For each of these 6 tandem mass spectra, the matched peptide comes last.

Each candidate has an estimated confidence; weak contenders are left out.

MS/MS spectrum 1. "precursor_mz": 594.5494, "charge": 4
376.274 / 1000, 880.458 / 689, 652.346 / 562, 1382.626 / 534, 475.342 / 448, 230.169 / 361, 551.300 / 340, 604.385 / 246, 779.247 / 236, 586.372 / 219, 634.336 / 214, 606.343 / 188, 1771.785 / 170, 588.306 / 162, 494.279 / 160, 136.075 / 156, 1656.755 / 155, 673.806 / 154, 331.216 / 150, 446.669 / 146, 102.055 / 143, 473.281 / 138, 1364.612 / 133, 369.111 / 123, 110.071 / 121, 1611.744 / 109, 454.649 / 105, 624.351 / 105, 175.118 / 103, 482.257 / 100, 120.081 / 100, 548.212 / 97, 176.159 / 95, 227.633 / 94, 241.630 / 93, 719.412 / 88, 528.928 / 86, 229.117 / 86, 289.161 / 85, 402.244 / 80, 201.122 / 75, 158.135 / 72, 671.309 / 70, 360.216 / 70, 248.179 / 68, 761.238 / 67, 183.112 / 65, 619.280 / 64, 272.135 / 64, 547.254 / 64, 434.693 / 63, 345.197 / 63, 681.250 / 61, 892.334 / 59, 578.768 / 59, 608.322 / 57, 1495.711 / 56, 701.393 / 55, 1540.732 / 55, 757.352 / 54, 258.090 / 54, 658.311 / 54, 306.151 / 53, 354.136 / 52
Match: (+229.16)-TYGTLDIPEGAVGDDEVK(+229.16) and a potassium ion in place of a proton (+37.956 Da), position not fixed by the fragments
Probability correct: 0.90
Could also be: none in contention
Species: Nematostella vectensis
Interpreted peaks:
376.274 / 1000 y1, 880.458 / 689 b6, 652.346 / 562 b4, 1382.626 / 534 y11, 475.342 / 448 y2, 230.169 / 361 intact tag, 551.300 / 340 b3, 604.385 / 246 y3, 779.247 / 236 ?, 586.372 / 219 y3-H2O, 634.336 / 214 b4-H2O, 606.343 / 188 ?, 1771.785 / 170 b15, 588.306 / 162 ?, 494.279 / 160 b2, 136.075 / 156 immonium Y, 1656.755 / 155 b14, 673.806 / 154 ?, 331.216 / 150 b1, 446.669 / 146 ?, 102.055 / 143 immonium E, 473.281 / 138 ?, 1364.612 / 133 y11-H2O, 369.111 / 123 ?, 110.071 / 121 ?, 1611.744 / 109 ?, 454.649 / 105 ?, 624.351 / 105 a4, 175.118 / 103 ?, 482.257 / 100 ?, 120.081 / 100 ?, 548.212 / 97 ?, 176.159 / 95 ?, 227.633 / 94 ?, 241.630 / 93 ?, 719.412 / 88 y4, 528.928 / 86 ?, 229.117 / 86 internal-LD, 289.161 / 85 ?, 402.244 / 80 ?, 201.122 / 75 internal-LD-CO, 158.135 / 72 ?, 671.309 / 70 ?, 360.216 / 70 ?, 248.179 / 68 ?, 761.238 / 67 ?, 183.112 / 65 ?, 619.280 / 64 ?, 272.135 / 64 ?, 547.254 / 64 ?, 434.693 / 63 ?, 345.197 / 63 ?, 681.250 / 61 ?, 892.334 / 59 ?, 578.768 / 59 y9++, 608.322 / 57 ?, 1495.711 / 56 y12, 701.393 / 55 y4-H2O, 1540.732 / 55 ?, 757.352 / 54 ?, 258.090 / 54 ?, 658.311 / 54 ?, 306.151 / 53 ?, 354.136 / 52 ?

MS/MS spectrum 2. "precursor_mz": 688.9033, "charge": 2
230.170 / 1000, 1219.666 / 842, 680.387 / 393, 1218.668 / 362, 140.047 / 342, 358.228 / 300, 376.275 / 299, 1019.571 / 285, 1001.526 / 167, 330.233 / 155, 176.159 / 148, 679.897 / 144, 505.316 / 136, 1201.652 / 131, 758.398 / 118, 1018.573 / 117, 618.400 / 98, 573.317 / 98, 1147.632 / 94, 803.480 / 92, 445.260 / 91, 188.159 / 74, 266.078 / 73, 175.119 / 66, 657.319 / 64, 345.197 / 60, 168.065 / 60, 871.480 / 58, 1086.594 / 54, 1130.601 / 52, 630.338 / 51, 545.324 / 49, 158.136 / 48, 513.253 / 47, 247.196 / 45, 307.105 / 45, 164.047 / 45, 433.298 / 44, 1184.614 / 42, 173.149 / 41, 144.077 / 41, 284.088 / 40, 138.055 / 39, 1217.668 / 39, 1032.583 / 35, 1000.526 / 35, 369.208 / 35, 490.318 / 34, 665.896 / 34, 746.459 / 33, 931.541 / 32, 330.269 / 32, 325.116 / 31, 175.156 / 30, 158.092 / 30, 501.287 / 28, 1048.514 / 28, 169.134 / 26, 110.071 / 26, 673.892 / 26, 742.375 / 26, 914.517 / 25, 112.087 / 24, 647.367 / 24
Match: (+229.16)-QSQGQLEK(+229.16) picked at isotope +1
Probability correct: 0.99
Could also be: none in contention
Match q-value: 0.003; Species: Nematostella vectensis; Residues the ladder does not order: none
Interpreted peaks:
230.170 / 1000 intact tag, 1219.666 / 842 ?, 680.387 / 393 ?, 1218.668 / 362 ?, 140.047 / 342 ?, 358.228 / 300 b1, 376.275 / 299 y1, 1019.571 / 285 y7 isotope, 1001.526 / 167 b7 isotope, 330.233 / 155 a1, 176.159 / 148 ?, 679.897 / 144 ?, 505.316 / 136 y2, 1201.652 / 131 ?, 758.398 / 118 b5, 1018.573 / 117 y7, 618.400 / 98 y3, 573.317 / 98 b3, 1147.632 / 94 ?, 803.480 / 92 y5, 445.260 / 91 b2, 188.159 / 74 ?, 266.078 / 73 ?, 175.119 / 66 ?, 657.319 / 64 ?, 345.197 / 60 ?, 168.065 / 60 ?, 871.480 / 58 b6, 1086.594 / 54 ?, 1130.601 / 52 ?, 630.338 / 51 b4, 545.324 / 49 a3, 158.136 / 48 ?, 513.253 / 47 ?, 247.196 / 45 ?, 307.105 / 45 ?, 164.047 / 45 ?, 433.298 / 44 ?, 1184.614 / 42 ?, 173.149 / 41 ?, 144.077 / 41 ?, 284.088 / 40 ?, 138.055 / 39 ?, 1217.668 / 39 ?, 1032.583 / 35 ?, 1000.526 / 35 b7, 369.208 / 35 ?, 490.318 / 34 ?, 665.896 / 34 ?, 746.459 / 33 y4, 931.541 / 32 y6, 330.269 / 32 ?, 325.116 / 31 ?, 175.156 / 30 ?, 158.092 / 30 ?, 501.287 / 28 ?, 1048.514 / 28 ?, 169.134 / 26 ?, 110.071 / 26 ?, 673.892 / 26 ?, 742.375 / 26 ?, 914.517 / 25 y6-NH3, 112.087 / 24 ?, 647.367 / 24 ?

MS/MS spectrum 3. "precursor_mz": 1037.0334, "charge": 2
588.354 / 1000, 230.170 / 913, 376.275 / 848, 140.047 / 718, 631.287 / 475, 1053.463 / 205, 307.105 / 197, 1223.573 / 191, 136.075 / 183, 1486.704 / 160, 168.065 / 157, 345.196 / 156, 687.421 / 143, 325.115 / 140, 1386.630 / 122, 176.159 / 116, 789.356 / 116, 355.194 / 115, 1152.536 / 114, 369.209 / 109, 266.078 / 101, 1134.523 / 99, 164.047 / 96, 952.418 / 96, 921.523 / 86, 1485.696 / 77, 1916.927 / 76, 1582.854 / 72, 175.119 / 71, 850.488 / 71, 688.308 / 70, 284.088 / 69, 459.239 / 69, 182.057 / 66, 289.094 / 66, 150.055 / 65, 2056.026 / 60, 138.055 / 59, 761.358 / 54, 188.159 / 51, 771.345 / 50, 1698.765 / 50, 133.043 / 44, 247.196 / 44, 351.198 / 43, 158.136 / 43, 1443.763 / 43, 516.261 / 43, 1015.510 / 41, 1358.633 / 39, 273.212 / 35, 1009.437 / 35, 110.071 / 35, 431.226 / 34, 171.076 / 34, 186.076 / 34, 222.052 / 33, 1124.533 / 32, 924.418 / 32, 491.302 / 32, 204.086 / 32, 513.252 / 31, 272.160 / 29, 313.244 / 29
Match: (+229.16)-DNGDGTYTVAYVPDK(+229.16)
Probability correct: 0.99
Could also be: none in contention
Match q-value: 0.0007; Species: Nematostella vectensis; Residues the ladder does not order: none
Interpreted peaks:
588.354 / 1000 y3, 230.170 / 913 intact tag, 376.275 / 848 y1, 140.047 / 718 ?, 631.287 / 475 b4, 1053.463 / 205 b8, 307.105 / 197 ?, 1223.573 / 191 b10, 136.075 / 183 immonium Y, 1486.704 / 160 ?, 168.065 / 157 ?, 345.196 / 156 b1, 687.421 / 143 y4, 325.115 / 140 ?, 1386.630 / 122 b11, 176.159 / 116 ?, 789.356 / 116 b6, 355.194 / 115 ?, 1152.536 / 114 b9, 369.209 / 109 ?, 266.078 / 101 ?, 1134.523 / 99 b9-H2O, 164.047 / 96 ?, 952.418 / 96 b7, 921.523 / 86 y6, 1485.696 / 77 b12, 1916.927 / 76 ?, 1582.854 / 72 ?, 175.119 / 71 ?, 850.488 / 71 y5, 688.308 / 70 b5, 284.088 / 69 ?, 459.239 / 69 b2, 182.057 / 66 ?, 289.094 / 66 ?, 150.055 / 65 ?, 2056.026 / 60 ?, 138.055 / 59 ?, 761.358 / 54 a6, 188.159 / 51 ?, 771.345 / 50 b6-H2O, 1698.765 / 50 ?, 133.043 / 44 ?, 247.196 / 44 ?, 351.198 / 43 ?, 158.136 / 43 ?, 1443.763 / 43 ?, 516.261 / 43 b3, 1015.510 / 41 ?, 1358.633 / 39 a11, 273.212 / 35 ?, 1009.437 / 35 ?, 110.071 / 35 ?, 431.226 / 34 internal-AYVP, 171.076 / 34 ?, 186.076 / 34 ?, 222.052 / 33 ?, 1124.533 / 32 a9, 924.418 / 32 a7, 491.302 / 32 y2, 204.086 / 32 ?, 513.252 / 31 ?, 272.160 / 29 internal-TVA, 313.244 / 29 ?

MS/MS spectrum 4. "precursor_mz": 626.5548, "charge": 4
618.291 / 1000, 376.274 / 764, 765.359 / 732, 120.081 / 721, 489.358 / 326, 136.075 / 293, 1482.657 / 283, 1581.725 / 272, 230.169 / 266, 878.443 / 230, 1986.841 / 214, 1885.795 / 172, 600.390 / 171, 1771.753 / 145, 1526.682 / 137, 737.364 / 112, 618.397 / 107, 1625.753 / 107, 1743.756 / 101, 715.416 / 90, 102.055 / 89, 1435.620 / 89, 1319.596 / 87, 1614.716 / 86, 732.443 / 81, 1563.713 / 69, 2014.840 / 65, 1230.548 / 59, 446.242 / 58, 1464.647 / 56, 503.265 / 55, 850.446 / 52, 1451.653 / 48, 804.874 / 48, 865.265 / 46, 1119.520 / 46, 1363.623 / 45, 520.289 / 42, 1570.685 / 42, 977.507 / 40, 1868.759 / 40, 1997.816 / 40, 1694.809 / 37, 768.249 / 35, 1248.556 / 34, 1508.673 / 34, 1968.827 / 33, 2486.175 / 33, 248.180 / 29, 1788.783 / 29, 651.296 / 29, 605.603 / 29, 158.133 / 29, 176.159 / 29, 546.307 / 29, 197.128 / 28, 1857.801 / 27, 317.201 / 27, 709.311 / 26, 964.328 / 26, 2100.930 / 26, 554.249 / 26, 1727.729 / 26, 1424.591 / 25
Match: (+229.16)-SEGDFIVYAETYENEIK(+229.16) with a calcium ion in place of two protons (+37.947 Da) (unlocalised)
Probability correct: 0.90
Could also be: none in contention
Species: Nematostella vectensis
Interpreted peaks:
618.291 / 1000 b4, 376.274 / 764 y1, 765.359 / 732 b5, 120.081 / 721 immonium F, 489.358 / 326 y2, 136.075 / 293 immonium Y, 1482.657 / 283 ?, 1581.725 / 272 ?, 230.169 / 266 intact tag, 878.443 / 230 b6, 1986.841 / 214 a15, 1885.795 / 172 b14, 600.390 / 171 y3-H2O, 1771.753 / 145 b13, 1526.682 / 137 y10, 737.364 / 112 a5, 618.397 / 107 y3, 1625.753 / 107 y11, 1743.756 / 101 a13, 715.416 / 90 y4-NH3, 102.055 / 89 immonium E, 1435.620 / 89 ?, 1319.596 / 87 ?, 1614.716 / 86 ?, 732.443 / 81 y4, 1563.713 / 69 ?, 2014.840 / 65 b15, 1230.548 / 59 ?, 446.242 / 58 b2, 1464.647 / 56 ?, 503.265 / 55 b3, 850.446 / 52 a6, 1451.653 / 48 ?, 804.874 / 48 y11-NH3++, 865.265 / 46 ?, 1119.520 / 46 ?, 1363.623 / 45 y9, 520.289 / 42 ?, 1570.685 / 42 ?, 977.507 / 40 b7, 1868.759 / 40 b14-NH3, 1997.816 / 40 b15-NH3, 1694.809 / 37 ?, 768.249 / 35 ?, 1248.556 / 34 ?, 1508.673 / 34 y10-H2O, 1968.827 / 33 ?, 2486.175 / 33 ?, 248.180 / 29 ?, 1788.783 / 29 ?, 651.296 / 29 ?, 605.603 / 29 ?, 158.133 / 29 ?, 176.159 / 29 ?, 546.307 / 29 ?, 197.128 / 28 ?, 1857.801 / 27 a14, 317.201 / 27 b1, 709.311 / 26 ?, 964.328 / 26 ?, 2100.930 / 26 ?, 554.249 / 26 ?, 1727.729 / 26 ?, 1424.591 / 25 ?

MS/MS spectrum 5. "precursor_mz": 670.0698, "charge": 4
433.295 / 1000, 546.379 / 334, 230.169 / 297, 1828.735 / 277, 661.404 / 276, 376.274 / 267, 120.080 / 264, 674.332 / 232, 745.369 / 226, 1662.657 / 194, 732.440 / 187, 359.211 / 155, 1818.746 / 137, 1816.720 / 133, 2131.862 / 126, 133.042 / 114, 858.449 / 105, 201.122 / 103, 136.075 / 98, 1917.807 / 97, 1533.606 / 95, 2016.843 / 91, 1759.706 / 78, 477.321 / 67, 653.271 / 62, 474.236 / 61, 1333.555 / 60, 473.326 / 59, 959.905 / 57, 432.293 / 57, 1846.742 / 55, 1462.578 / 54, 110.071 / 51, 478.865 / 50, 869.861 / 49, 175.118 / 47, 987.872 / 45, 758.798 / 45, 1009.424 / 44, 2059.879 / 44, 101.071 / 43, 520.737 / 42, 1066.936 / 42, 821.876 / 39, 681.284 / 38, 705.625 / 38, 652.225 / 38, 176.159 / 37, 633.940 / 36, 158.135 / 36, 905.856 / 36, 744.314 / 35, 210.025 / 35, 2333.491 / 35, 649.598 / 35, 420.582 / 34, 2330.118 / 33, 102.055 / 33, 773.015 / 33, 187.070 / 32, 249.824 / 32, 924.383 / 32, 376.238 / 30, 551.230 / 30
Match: (+229.16)-EWEALC(+57.02)NYEAEPSVADLGK(+229.16) plus a potassium ion in place of a proton (+37.956 Da), site not determined
Probability correct: 0.90
Could also be: none in contention
Species: Nematostella vectensis
Interpreted peaks:
433.295 / 1000 y2, 546.379 / 334 y3, 230.169 / 297 intact tag, 1828.735 / 277 b13-H2O, 661.404 / 276 y4, 376.274 / 267 y1, 120.080 / 264 ?, 674.332 / 232 b3, 745.369 / 226 b4, 1662.657 / 194 b11, 732.440 / 187 y5, 359.211 / 155 b1, 1818.746 / 137 a13, 1816.720 / 133 ?, 2131.862 / 126 b16, 133.042 / 114 immonium C(cam), 858.449 / 105 b5, 201.122 / 103 ?, 136.075 / 98 immonium Y, 1917.807 / 97 ?, 1533.606 / 95 b10, 2016.843 / 91 b15, 1759.706 / 78 b12, 477.321 / 67 ?, 653.271 / 62 ?, 474.236 / 61 ?, 1333.555 / 60 ?, 473.326 / 59 ?, 959.905 / 57 ?, 432.293 / 57 ?, 1846.742 / 55 b13, 1462.578 / 54 b9, 110.071 / 51 ?, 478.865 / 50 ?, 869.861 / 49 ?, 175.118 / 47 ?, 987.872 / 45 ?, 758.798 / 45 ?, 1009.424 / 44 ?, 2059.879 / 44 ?, 101.071 / 43 ?, 520.737 / 42 ?, 1066.936 / 42 ?, 821.876 / 39 y13-NH3++, 681.284 / 38 ?, 705.625 / 38 ?, 652.225 / 38 ?, 176.159 / 37 ?, 633.940 / 36 ?, 158.135 / 36 ?, 905.856 / 36 ?, 744.314 / 35 ?, 210.025 / 35 ?, 2333.491 / 35 ?, 649.598 / 35 ?, 420.582 / 34 ?, 2330.118 / 33 ?, 102.055 / 33 immonium E, 773.015 / 33 ?, 187.070 / 32 internal-AD, 249.824 / 32 ?, 924.383 / 32 ?, 376.238 / 30 ?, 551.230 / 30 ?

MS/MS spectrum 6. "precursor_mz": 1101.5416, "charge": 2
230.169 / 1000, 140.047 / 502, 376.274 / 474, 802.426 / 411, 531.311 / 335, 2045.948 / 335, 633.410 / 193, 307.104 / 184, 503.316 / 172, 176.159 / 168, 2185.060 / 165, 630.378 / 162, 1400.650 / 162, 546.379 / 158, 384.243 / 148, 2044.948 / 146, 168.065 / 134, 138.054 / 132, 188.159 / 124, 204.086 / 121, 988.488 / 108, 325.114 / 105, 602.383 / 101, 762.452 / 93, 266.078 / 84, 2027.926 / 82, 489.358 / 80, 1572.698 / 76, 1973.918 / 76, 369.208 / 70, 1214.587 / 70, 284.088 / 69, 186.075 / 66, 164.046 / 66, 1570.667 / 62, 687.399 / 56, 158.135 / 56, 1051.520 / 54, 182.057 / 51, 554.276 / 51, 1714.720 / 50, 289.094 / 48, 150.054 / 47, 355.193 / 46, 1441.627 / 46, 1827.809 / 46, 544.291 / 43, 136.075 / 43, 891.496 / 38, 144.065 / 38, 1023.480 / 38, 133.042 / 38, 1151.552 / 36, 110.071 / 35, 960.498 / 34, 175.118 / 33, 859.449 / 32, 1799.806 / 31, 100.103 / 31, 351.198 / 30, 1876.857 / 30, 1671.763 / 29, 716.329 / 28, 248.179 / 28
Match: (+229.16)-PGFVGDGEYC(+57.02)EESGIK(+229.16)
Probability correct: 0.99
Could also be: none in contention
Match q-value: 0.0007; Species: Nematostella vectensis; Residues the ladder does not order: P1-G2
Interpreted peaks:
230.169 / 1000 intact tag, 140.047 / 502 ?, 376.274 / 474 y1, 802.426 / 411 b6, 531.311 / 335 b3, 2045.948 / 335 ?, 633.410 / 193 y4, 307.104 / 184 ?, 503.316 / 172 a3, 176.159 / 168 ?, 2185.060 / 165 ?, 630.378 / 162 b4, 1400.650 / 162 y10, 546.379 / 158 y3, 384.243 / 148 b2, 2044.948 / 146 ?, 168.065 / 134 ?, 138.054 / 132 ?, 188.159 / 124 ?, 204.086 / 121 ?, 988.488 / 108 b8, 325.114 / 105 ?, 602.383 / 101 a4, 762.452 / 93 y5, 266.078 / 84 ?, 2027.926 / 82 ?, 489.358 / 80 y2, 1572.698 / 76 y12, 1973.918 / 76 ?, 369.208 / 70 ?, 1214.587 / 70 y8, 284.088 / 69 ?, 186.075 / 66 ?, 164.046 / 66 ?, 1570.667 / 62 ?, 687.399 / 56 b5, 158.135 / 56 ?, 1051.520 / 54 y7, 182.057 / 51 ?, 554.276 / 51 ?, 1714.720 / 50 ?, 289.094 / 48 ?, 150.054 / 47 ?, 355.193 / 46 ?, 1441.627 / 46 ?, 1827.809 / 46 ?, 544.291 / 43 ?, 136.075 / 43 immonium Y, 891.496 / 38 y6, 144.065 / 38 ?, 1023.480 / 38 ?, 133.042 / 38 immonium C(cam), 1151.552 / 36 b9, 110.071 / 35 ?, 960.498 / 34 a8, 175.118 / 33 ?, 859.449 / 32 b7, 1799.806 / 31 ?, 100.103 / 31 ?, 351.198 / 30 ?, 1876.857 / 30 ?, 1671.763 / 29 y13, 716.329 / 28 ?, 248.179 / 28 ?

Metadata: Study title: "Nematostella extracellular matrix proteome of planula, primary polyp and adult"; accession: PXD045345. The sample was obtained from Nematostella vectensis. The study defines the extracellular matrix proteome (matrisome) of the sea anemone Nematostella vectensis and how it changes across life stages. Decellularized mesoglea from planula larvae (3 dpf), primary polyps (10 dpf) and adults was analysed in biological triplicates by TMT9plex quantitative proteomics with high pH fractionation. Digested with trypsin. Source instrument: Q Exactive.